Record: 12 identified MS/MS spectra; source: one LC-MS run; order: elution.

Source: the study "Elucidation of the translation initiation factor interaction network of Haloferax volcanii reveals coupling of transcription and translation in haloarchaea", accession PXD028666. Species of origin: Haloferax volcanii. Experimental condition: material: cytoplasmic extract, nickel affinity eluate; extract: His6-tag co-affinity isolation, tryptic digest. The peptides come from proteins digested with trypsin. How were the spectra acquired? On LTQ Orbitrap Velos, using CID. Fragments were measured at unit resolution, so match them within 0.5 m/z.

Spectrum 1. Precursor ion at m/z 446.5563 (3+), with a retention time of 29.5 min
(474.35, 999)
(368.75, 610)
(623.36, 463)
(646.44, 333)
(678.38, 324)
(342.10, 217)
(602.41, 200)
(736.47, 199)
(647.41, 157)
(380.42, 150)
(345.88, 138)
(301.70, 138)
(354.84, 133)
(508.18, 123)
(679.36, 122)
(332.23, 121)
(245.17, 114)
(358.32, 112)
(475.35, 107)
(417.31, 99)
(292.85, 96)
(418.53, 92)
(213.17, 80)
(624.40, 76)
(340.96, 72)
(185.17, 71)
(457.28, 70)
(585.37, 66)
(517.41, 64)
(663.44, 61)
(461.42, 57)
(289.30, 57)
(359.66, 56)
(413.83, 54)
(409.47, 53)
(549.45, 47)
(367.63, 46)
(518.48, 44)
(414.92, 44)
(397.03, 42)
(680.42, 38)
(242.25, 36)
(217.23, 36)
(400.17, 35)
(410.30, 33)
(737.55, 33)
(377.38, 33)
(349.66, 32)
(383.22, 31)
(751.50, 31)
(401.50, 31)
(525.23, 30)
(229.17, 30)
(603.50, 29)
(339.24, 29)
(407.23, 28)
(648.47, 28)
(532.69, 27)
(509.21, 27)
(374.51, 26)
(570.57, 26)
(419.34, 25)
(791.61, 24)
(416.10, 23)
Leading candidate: GHVDVDLQGQNR - secure
PTMs: none
Bond coverage: 5 of 11
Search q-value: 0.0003
Residues whose order the peaks leave open: G1-D6, N11-R12
Matched peaks:
289.30  y2
301.70  y5++
358.32  y6++
368.75  b7++
417.31  y3
461.42  b9++
474.35  y4
475.35  y4 isotope
585.37  y5-NH3
602.41  y5
603.50  y5 isotope
623.36  b6
624.40  b6 isotope
736.47  b7
737.55  b7 isotope

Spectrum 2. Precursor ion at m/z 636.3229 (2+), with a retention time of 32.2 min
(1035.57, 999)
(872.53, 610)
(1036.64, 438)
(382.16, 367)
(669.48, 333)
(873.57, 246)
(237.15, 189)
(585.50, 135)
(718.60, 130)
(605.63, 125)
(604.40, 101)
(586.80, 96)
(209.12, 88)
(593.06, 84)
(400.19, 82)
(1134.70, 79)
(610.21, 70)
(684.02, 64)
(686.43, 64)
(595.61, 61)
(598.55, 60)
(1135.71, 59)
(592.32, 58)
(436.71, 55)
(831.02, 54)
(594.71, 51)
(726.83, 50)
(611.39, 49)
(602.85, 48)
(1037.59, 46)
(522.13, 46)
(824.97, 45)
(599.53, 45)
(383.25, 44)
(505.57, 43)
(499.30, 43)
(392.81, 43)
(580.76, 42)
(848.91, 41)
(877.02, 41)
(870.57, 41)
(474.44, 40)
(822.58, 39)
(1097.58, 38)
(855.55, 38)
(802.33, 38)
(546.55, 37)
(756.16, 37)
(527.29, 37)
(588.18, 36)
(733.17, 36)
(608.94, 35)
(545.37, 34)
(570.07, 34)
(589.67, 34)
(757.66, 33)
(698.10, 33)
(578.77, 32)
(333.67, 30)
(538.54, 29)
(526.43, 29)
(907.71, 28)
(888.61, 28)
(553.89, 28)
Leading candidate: HVYPTEQIER - secure
PTMs: none
Bond coverage: 6 of 9
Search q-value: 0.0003
Residues whose order the peaks leave open: P4-T5, Q7-E9
Matched peaks:
209.12  a2
237.15  b2
382.16  b3-H2O
383.25  b3-H2O isotope
400.19  b3
527.29  y4-H2O
545.37  y4
598.55  b5
872.53  y7
873.57  y7 isotope
1035.57  y8
1036.64  y8 isotope
1097.58  b9
1134.70  y9
1135.71  y9 isotope

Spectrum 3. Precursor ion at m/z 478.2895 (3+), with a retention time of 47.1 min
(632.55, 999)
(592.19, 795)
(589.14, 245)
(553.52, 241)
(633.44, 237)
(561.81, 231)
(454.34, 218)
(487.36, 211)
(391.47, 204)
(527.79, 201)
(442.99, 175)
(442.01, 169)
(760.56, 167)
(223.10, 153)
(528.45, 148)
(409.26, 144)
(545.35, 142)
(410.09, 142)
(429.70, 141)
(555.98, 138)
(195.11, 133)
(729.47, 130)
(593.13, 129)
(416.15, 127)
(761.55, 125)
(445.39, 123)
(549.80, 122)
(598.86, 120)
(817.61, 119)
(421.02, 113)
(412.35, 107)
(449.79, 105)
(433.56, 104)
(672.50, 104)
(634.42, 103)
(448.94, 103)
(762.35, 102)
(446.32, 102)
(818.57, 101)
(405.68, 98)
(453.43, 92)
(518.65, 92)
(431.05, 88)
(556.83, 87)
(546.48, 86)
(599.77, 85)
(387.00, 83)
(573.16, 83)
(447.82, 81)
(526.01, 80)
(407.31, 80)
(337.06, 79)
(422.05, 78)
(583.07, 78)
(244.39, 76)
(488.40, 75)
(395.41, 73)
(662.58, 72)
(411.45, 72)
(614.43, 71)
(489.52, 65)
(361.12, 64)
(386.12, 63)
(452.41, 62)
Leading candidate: SYKIGLVGKPSVGK - secure
PTMs: none
Bond coverage: 6 of 13
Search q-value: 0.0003
Residues whose order the peaks leave open: S1-Y2, I4-G5, G8-K9, P10-K14
Matched peaks:
223.10  a2
244.39  y5++
337.06  y7++
361.12  b3-H2O
386.12  y8++
442.99  y9++
487.36  y5
488.40  y5 isotope
527.79  y11++
583.07  y12-H2O++
592.19  y12++
662.58  b6
672.50  y7

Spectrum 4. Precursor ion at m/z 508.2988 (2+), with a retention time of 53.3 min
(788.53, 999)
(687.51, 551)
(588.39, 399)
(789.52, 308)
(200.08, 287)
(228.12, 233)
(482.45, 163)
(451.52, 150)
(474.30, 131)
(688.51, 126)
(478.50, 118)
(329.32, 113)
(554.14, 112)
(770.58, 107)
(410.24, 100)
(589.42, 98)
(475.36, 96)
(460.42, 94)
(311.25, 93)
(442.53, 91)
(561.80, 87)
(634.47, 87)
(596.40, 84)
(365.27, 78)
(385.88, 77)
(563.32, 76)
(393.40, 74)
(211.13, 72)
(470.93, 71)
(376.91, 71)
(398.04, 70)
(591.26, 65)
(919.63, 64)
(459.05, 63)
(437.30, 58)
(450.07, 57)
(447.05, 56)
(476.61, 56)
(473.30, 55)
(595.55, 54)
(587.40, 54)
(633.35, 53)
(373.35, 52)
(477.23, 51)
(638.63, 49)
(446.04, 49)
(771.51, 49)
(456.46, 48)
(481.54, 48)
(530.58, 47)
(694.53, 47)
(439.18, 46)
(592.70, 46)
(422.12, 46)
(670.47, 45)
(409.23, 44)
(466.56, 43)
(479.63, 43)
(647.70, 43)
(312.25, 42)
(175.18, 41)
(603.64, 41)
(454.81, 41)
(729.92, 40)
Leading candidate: NLTVNTVVR - secure
PTMs: none
Bond coverage: 7 of 8
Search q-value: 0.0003
Residues whose order the peaks leave open: none
Matched peaks:
175.18  y1
200.08  a2
211.13  b2-NH3
228.12  b2
311.25  b3-H2O
329.32  b3
373.35  y3
410.24  b4-H2O
442.53  y8-H2O++
451.52  y8++
474.30  y4
588.39  y5
589.42  y5 isotope
670.47  y6-NH3
687.51  y6
688.51  y6 isotope
770.58  y7-H2O
788.53  y7
789.52  y7 isotope

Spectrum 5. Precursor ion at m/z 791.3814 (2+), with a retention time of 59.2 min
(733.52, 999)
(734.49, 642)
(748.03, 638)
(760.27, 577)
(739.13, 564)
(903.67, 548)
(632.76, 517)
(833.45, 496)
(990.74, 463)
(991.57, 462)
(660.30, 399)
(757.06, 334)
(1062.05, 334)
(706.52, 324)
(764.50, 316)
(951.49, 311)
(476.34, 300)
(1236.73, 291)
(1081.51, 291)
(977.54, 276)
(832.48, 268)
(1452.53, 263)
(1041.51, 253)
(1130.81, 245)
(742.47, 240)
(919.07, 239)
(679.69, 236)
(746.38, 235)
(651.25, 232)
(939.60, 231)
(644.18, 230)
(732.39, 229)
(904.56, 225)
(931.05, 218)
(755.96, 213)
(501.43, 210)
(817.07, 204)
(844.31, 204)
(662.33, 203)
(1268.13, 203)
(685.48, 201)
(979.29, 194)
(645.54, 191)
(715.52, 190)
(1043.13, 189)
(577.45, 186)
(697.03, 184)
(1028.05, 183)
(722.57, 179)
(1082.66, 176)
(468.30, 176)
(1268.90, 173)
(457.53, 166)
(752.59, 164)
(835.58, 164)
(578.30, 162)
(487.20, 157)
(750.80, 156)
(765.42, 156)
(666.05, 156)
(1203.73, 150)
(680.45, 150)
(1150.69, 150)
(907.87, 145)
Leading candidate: MNTSSASAVEQSLTR - probable
PTMs: none
Bond coverage: 4 of 14
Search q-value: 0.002
Residues whose order the peaks leave open: M1-A6, A8-V9, E10-Q11, S12-R15
Matched peaks:
476.34  y4
662.33  b7-NH3
715.52  y6-H2O
732.39  b8-H2O
733.52  y6
832.48  y7 or b9-NH3
903.67  y8
904.56  y8 isotope
990.74  y9
1130.81  y11-H2O

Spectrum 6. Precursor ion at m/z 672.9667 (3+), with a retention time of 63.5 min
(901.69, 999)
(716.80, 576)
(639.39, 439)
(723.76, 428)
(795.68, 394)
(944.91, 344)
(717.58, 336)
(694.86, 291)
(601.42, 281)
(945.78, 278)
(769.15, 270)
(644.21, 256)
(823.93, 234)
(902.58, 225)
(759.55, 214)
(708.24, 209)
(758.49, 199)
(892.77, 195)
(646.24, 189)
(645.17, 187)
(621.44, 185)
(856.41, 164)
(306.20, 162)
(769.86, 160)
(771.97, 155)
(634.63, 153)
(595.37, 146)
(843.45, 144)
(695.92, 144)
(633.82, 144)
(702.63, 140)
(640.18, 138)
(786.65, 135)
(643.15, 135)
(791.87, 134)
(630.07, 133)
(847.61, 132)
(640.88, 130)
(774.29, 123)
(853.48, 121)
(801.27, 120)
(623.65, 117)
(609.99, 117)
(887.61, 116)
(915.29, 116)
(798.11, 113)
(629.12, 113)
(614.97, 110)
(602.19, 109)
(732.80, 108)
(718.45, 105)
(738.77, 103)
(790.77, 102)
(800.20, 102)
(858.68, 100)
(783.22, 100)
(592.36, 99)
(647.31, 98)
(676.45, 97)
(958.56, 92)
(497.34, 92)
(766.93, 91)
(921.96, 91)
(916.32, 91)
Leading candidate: KSPDGEGTATWEHWEMR - secure
PTMs: none
Bond coverage: 12 of 16
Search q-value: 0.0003
Residues whose order the peaks leave open: P3-D4, G7-T8, T10-W11, W14-E15
Matched peaks:
306.20  y2
621.44  y4
623.65  y9++
702.63  y11++
758.49  y5
766.93  y12++
795.68  y13++
843.45  b9
856.41  b15++
887.61  y6
901.69  y15++
921.96  b16++
944.91  y16++

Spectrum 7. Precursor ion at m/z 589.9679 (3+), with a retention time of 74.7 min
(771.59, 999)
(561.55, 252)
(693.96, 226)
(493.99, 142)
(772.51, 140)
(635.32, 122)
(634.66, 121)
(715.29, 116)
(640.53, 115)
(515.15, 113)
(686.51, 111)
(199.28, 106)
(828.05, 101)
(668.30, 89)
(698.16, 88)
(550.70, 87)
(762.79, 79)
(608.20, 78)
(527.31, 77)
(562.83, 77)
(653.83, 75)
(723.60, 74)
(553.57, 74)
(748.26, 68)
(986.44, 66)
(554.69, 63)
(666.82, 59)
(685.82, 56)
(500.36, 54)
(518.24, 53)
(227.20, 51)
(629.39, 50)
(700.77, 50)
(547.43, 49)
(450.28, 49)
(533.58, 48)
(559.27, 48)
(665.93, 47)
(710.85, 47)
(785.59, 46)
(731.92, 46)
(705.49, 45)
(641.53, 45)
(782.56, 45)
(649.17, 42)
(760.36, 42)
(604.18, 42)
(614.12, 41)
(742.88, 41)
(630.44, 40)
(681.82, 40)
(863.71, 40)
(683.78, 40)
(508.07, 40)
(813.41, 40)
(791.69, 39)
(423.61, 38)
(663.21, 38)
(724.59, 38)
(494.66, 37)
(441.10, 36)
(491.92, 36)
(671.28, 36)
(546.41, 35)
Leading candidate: IIIQKADPDQVEHDF - probable
PTMs: none
Bond coverage: 4 of 14
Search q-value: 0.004
Residues whose order the peaks leave open: Q4-D7, P8-F15
Matched peaks:
199.28  a2
227.20  b2
450.28  b4-H2O
493.99  y8++
715.29  y12++
771.59  y13++
782.56  b7
828.05  y14++
986.44  y8

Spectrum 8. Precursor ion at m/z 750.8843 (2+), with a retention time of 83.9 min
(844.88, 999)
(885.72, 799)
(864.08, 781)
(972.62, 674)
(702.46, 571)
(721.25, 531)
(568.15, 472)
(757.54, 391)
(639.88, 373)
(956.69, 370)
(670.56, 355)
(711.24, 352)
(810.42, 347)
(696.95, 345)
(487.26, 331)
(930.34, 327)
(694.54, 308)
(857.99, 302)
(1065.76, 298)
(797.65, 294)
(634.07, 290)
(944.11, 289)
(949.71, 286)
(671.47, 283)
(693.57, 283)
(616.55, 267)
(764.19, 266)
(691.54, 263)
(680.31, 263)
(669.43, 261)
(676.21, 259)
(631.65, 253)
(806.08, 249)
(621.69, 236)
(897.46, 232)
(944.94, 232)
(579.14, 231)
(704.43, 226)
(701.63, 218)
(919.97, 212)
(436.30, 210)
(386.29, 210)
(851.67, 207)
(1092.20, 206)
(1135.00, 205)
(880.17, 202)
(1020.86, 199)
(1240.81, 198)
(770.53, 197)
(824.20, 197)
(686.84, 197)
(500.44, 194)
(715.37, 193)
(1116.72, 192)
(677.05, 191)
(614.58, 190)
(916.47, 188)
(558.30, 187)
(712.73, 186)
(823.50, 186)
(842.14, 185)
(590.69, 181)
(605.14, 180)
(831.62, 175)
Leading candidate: LFVNAAQSYAFNR - probable
PTMs: none
Bond coverage: 7 of 12
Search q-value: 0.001
Residues whose order the peaks leave open: V3-A5, Y9-A10, F11-R13
Matched peaks:
436.30  y3
616.55  b6
670.56  y5
694.54  y12++
757.54  y6
831.62  b8
885.72  y7
956.69  y8
1065.76  b10
1240.81  y11

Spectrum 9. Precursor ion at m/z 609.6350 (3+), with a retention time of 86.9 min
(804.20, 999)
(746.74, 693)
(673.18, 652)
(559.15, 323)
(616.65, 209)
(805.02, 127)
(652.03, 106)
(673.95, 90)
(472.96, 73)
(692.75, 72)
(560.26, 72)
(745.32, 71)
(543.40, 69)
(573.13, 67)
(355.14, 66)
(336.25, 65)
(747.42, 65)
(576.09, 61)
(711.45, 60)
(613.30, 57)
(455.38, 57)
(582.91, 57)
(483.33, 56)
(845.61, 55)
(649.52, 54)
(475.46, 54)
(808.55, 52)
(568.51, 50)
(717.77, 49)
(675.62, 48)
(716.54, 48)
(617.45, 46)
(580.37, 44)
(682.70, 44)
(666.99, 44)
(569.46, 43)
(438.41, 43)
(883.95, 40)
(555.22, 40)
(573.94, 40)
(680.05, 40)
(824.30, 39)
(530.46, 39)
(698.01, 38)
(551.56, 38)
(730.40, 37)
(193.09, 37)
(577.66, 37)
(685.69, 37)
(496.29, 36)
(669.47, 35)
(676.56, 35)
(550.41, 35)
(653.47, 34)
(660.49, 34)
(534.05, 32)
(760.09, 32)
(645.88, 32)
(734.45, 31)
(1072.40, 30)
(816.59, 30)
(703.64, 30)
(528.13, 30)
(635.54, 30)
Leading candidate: GYDFLDGDVELKAQTR - secure
PTMs: none
Bond coverage: 9 of 15
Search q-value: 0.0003
Residues whose order the peaks leave open: G1-Y2, G7-D8, L11-K12, A13-R16
Matched peaks:
336.25  b3
472.96  y8++
475.46  y4
483.33  b4
559.15  y10++
616.65  y11++
673.18  y12++
711.45  b6
716.54  y6
746.74  y13++
804.20  y14++
845.61  y7

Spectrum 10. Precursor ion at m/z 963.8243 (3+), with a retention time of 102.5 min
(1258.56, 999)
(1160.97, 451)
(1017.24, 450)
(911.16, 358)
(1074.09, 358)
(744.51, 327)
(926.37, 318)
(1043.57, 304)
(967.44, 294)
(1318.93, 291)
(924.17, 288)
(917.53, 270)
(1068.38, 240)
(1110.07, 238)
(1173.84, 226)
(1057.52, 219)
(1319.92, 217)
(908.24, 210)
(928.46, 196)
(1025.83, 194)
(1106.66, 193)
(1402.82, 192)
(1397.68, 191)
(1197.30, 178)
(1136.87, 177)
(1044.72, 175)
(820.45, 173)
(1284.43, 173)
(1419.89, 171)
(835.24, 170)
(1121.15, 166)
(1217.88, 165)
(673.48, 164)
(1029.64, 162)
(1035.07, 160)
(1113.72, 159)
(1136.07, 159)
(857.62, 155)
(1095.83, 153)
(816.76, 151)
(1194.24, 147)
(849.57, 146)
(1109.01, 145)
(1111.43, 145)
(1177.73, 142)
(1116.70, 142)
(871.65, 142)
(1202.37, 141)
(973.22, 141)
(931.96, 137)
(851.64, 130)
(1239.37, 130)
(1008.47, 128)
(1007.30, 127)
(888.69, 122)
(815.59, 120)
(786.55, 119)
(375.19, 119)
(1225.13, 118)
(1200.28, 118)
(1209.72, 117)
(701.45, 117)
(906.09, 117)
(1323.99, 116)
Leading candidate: IYQTIEEREGVTLDQAGEIAQAVEAR - probable
PTMs: none
Bond coverage: 11 of 25
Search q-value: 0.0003
Residues whose order the peaks leave open: Y2-I5, R8-V11, L13-Q15, G17-E18, Q21-V23, E24-R26
Matched peaks:
375.19  y3
673.48  y6
744.51  y7
786.55  y15++
815.59  b14-H2O++
849.57  a7
857.62  y8
888.69  b15++
924.17  b16++
926.37  y25+++
1007.30  y19++
1017.24  b18++
1043.57  y10
1044.72  y10 isotope
1109.01  b20++
1136.07  y21++
1258.56  b23++
1318.93  b11
1319.92  b11 isotope
1402.82  b12-NH3
1419.89  b12

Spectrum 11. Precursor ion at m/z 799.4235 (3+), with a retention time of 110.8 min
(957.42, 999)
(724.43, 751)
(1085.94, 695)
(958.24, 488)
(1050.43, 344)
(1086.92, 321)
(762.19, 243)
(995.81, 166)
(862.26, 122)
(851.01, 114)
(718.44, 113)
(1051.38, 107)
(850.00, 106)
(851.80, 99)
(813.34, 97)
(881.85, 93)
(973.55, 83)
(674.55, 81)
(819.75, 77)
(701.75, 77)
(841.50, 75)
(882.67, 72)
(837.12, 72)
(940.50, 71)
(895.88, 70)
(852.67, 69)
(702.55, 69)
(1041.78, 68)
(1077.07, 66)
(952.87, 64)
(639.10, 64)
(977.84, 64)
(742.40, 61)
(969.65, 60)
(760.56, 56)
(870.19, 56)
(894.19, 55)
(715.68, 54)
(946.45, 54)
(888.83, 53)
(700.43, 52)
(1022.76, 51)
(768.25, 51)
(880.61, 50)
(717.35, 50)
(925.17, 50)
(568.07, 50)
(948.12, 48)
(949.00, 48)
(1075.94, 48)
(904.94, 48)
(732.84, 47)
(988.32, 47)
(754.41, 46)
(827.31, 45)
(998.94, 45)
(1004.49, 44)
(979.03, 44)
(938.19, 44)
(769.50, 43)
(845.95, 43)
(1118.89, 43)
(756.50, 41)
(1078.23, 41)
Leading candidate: ILAGEPDHTTLGAFWLANRWK - probable
PTMs: none
Bond coverage: 6 of 20
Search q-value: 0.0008
Residues whose order the peaks leave open: G4-E5, P6-D7, H8-F14, W15-L16, A17-K21
Matched peaks:
674.55  y5
724.43  y19+++
851.01  y14++
862.26  b16++
957.42  y16++
973.55  y7
1050.43  y18++
1085.94  y19++

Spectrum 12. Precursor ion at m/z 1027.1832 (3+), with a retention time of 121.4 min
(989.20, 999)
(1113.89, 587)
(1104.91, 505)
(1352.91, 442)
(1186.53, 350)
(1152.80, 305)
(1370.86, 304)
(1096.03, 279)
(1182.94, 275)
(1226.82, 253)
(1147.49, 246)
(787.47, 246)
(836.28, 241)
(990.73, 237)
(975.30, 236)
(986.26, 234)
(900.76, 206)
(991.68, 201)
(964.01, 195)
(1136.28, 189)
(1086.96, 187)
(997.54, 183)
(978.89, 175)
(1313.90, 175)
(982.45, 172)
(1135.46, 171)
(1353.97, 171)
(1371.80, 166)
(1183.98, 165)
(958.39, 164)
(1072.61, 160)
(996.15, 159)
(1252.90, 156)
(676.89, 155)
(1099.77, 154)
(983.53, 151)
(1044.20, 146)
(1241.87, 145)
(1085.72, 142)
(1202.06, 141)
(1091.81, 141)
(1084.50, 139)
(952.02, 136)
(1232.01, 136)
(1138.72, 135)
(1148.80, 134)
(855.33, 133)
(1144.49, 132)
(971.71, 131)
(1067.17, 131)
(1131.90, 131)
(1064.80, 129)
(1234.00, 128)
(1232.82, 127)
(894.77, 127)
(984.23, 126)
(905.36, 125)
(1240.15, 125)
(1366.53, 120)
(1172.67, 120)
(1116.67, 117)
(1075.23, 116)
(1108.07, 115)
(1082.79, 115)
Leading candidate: TATGSYDGTPISVTSTGIGSPSAAIAVEELAR - probable
PTMs: none
Bond coverage: 8 of 31
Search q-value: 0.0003
Residues whose order the peaks leave open: T1-T9, P10-I18, P21-A23, V27-R32
Matched peaks:
787.47  y7
900.76  y8
971.71  y9
1104.91  y23-H2O++
1113.89  y23++
1147.49  b25++
1182.94  b26++
1226.82  y12
1313.90  y13
1370.86  y14
1371.80  y14 isotope